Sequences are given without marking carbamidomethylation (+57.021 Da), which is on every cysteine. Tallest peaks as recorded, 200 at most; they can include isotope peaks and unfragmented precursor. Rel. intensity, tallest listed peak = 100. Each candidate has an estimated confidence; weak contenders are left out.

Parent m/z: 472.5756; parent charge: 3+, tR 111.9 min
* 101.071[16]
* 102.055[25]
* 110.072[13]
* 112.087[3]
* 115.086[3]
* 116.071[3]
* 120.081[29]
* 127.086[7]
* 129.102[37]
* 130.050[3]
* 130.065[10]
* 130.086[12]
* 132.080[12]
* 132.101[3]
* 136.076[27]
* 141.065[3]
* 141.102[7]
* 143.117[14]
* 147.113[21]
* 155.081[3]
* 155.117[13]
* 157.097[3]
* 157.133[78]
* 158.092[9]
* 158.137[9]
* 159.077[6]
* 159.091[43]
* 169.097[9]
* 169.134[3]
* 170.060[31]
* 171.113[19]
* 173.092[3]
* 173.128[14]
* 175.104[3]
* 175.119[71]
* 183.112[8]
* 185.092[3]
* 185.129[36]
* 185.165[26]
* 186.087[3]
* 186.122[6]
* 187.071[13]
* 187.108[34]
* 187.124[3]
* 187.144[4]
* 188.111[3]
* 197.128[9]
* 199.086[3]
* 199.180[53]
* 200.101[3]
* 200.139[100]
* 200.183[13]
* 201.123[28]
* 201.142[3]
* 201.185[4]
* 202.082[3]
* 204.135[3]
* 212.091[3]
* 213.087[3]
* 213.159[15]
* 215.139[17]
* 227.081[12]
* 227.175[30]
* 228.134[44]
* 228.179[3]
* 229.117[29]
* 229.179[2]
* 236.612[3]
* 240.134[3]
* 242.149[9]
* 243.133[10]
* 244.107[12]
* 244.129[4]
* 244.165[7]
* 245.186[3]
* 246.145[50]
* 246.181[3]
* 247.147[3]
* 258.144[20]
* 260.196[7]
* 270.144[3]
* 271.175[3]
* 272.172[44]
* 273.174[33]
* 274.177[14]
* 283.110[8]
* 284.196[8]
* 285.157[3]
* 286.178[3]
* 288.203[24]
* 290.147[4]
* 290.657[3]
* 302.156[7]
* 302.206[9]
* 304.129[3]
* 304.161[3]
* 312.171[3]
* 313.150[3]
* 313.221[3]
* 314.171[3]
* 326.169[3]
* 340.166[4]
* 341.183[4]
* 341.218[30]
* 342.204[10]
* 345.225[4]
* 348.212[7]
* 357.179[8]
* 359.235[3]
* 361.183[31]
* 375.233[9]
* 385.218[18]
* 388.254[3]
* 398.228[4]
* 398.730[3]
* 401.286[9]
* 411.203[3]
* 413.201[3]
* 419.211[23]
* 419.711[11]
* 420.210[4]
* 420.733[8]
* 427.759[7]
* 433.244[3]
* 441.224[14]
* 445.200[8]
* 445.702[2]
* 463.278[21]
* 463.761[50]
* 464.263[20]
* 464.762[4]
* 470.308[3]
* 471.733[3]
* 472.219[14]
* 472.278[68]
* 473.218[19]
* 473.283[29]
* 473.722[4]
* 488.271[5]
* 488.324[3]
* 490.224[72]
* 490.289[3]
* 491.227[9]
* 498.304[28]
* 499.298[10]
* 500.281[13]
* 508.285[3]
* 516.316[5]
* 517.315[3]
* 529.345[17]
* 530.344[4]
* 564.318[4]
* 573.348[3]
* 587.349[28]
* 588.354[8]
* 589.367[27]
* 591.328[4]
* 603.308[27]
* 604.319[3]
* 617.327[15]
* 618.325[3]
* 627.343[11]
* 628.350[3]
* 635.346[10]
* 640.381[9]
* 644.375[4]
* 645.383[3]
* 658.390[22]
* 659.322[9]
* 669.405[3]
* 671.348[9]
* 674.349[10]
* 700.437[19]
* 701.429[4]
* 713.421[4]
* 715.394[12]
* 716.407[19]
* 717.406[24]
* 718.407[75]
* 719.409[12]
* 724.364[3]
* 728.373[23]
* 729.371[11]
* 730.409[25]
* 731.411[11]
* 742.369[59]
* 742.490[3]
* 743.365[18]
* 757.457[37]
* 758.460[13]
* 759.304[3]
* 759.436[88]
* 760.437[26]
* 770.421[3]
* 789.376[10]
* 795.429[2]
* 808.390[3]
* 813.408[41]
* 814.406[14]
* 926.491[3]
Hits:
  RVEIEDALEADR | 99%
Elemental formula: C58H98N18O23 | Precursor mass error: -0.2 ppm | Intensity explained: 18% | Bonds covered: 9 of 11 | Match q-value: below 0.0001 | Precursor neutral mass: 1414.705 Da | Residues the ladder does not order: R1-E3
Annotated peaks:
m/z 490.224: y4
m/z 175.119: y1
m/z 742.369: b6
m/z 813.408: b7
m/z 361.183: y3
m/z 120.081: b2-NH3²⁺
m/z 498.304: b4
m/z 603.308: y5
m/z 102.055: imm(E)
m/z 385.218: b3
m/z 814.406: b7 M+1
m/z 627.343: b5
m/z 674.349: y6
m/z 789.376: y7
m/z 158.092: y1-NH3
m/z 491.227: y4 M+1
m/z 302.156: y5²⁺
m/z 290.147: y2
m/z 112.087: imm(R-NH3)
m/z 724.364: b6-H2O
m/z 314.171: b5²⁺
m/z 236.612: y4-H2O²⁺
m/z 628.350: b5 M+1
m/z 470.308: a4
m/z 926.491: b8

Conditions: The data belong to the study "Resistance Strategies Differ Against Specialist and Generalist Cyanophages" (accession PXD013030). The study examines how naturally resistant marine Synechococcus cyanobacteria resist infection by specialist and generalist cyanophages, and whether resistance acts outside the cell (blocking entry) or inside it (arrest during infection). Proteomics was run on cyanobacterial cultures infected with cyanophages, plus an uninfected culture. Sample conditions: organism: Synechococcus; treatment: cyanophage infection. The digestion used trypsin. The peptide ions were fragmented by HCD; the mass spectrometer was Q Exactive.